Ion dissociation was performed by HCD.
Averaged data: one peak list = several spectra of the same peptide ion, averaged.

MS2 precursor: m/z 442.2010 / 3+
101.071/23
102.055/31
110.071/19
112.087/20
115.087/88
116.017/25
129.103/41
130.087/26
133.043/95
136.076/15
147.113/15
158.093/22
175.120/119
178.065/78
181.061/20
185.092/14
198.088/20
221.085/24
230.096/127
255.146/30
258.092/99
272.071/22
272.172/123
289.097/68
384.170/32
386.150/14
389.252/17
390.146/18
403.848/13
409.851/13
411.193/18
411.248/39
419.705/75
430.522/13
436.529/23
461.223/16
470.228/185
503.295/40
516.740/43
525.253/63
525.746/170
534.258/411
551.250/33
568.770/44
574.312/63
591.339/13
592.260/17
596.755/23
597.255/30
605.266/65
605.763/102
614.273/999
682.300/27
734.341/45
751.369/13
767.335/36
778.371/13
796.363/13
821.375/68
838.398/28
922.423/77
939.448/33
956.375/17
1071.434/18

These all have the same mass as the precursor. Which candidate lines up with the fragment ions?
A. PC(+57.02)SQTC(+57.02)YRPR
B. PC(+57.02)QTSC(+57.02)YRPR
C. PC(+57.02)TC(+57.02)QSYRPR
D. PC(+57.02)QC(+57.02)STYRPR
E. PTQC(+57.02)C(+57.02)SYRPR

B, i.e. PC(+57.02)QTSC(+57.02)YRPR. How many b and y ions match? 7 for A, 12 for B, 6 for C, 9 for D and 6 for E.

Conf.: 99%
Peaks accounted for: imm. Q (101.071), imm. R-NH3 (112.087), imm. C(cam) (133.043), imm. Y (136.076), y1-NH3 (158.093), y1 (175.120), a2 (230.096), y2-NH3 (255.146), b2 (258.092), y2 (272.172), int(C(+57.02)Q) (289.097), b3 (386.150), int(C(+57.02)QT) (390.146), y9^3 (409.851), y6-NH3^2 (411.193), y3-NH3 (411.248), y6^2 (419.705), p-NH3^3 (436.529), y7-H2O^2 (461.223), y7^2 (470.228), y8-H2O^2 (525.253), y8-NH3^2 (525.746), y8^2 (534.258), y4-NH3 (574.312), y4 (591.339), y9-H2O^2 (605.266), y9-NH3^2 (605.763), y9^2 (614.273), y5-NH3 (734.341), y5 (751.369), y6-NH3 (821.375), y6 (838.398), y7-NH3 (922.423), y7 (939.448)